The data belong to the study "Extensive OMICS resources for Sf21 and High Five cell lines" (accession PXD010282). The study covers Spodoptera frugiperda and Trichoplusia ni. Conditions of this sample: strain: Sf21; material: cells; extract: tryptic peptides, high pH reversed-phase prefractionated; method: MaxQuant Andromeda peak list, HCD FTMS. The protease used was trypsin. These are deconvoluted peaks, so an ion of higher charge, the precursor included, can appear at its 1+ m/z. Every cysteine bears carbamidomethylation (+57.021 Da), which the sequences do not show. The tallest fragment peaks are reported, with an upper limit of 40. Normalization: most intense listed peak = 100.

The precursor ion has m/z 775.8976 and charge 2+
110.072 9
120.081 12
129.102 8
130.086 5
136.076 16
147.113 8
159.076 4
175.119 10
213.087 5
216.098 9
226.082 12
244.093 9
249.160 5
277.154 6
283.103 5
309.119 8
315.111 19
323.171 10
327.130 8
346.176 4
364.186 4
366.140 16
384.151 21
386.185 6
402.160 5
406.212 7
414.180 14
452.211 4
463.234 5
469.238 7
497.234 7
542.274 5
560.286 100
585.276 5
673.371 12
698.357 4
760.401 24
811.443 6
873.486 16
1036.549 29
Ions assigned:
560.286 y5+
1036.549 y9+
760.401 y7+
384.151 b4-H2O+
315.111 int(PGC)
873.486 y8+
136.076 Y immonium
414.180 int(PGCV)
226.082 b2-H2O+
673.371 y6+
244.093 b2+
216.098 a2+
327.130 b3-H2O+
129.102 y1-H2O+
147.113 y1+
406.212 y3+
497.234 b5-H2O+
277.154 int(IY)
463.234 y4+
249.160 int(IY-CO)
130.086 y1-NH3+
402.160 b4+
159.076 int(TG)
346.176 int(YLS-H2O)
364.186 int(YLS)
Candidate sequences:
- ENTGIYLSLPGCVK (firm, 99%)
Calculated monoisotopic mass: 1549.7810 Da
Intensity explained: 76%
Backbone bonds with an ion: 10 of 13
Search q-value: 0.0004
Protein: Endoplasmic reticulum resident protein 29 (LOC118275131, A0A2H1WVK2)
Location: 136-149
Protein's organism: Spodoptera frugiperda
Precursor neutral mass: 1549.781 Da
Residues the ladder does not order: E1-N2, T3-G4, C12-V13